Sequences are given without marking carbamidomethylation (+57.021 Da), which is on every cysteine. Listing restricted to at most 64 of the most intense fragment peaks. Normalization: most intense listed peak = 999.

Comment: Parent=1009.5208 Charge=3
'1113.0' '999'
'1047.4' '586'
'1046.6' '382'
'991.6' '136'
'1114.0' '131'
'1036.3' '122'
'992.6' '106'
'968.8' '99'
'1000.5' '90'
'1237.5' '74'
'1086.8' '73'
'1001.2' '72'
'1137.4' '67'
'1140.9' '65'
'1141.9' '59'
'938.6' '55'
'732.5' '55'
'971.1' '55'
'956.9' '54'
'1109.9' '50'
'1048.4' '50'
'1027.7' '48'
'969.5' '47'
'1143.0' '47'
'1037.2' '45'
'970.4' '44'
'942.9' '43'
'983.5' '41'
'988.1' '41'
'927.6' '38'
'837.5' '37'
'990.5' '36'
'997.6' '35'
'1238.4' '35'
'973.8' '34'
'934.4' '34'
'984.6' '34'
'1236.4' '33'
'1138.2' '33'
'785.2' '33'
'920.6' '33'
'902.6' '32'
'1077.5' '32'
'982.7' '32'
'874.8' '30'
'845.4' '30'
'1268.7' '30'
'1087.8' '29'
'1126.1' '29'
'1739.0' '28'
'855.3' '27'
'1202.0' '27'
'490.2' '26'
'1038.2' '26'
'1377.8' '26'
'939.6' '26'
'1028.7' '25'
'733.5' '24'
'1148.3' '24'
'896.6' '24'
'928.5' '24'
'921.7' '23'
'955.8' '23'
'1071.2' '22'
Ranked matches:
1. VLELVAETTAPPVTLDSLM(ox)QGINQDISR (confidence 0.90)
Mods: oxidation on M19 | Explained intensity: 18% | Bonds covered: 8 of 27 | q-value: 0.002 | Residues the ladder does not order: V1-V5, A6-E7, P11-D16, S17-Q20, G21-I22, N23-R28
Interpreted peaks:
| m/z | ion |
|---|---|
| 732.5 | y6 |
| 733.5 | y6+i |
| 902.6 | y8 |
| 938.6 | b9-18 |
| 939.6 | b9-18+i |
| 991.6 | y18-18^2 |
| 1000.5 | y18^2 |
| 1027.7 | b10 |
| 1028.7 | b10+i |
| 1036.3 | y19^2 |
| 1086.8 | y20^2 |
| 1137.4 | y21^2 |
| 1148.3 | b22^2 |
| 1237.5 | y23^2 |
| 1377.8 | y12 |

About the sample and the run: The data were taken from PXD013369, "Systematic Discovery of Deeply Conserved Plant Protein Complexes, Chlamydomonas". Sample origin: Chlamydomonas reinhardtii. Sample details: run type: fraction series; strain: UTEX 2337 (cell wall-less); material: whole cells; extract: nuclear extract (CelLytic PN kit); method: size exclusion fractionation (BioSep-SEC-s4000), Orbitrap Fusion; fraction: 34. The peptides come from proteins digested with trypsin. Expect fragment mass errors of up to 0.5 m/z.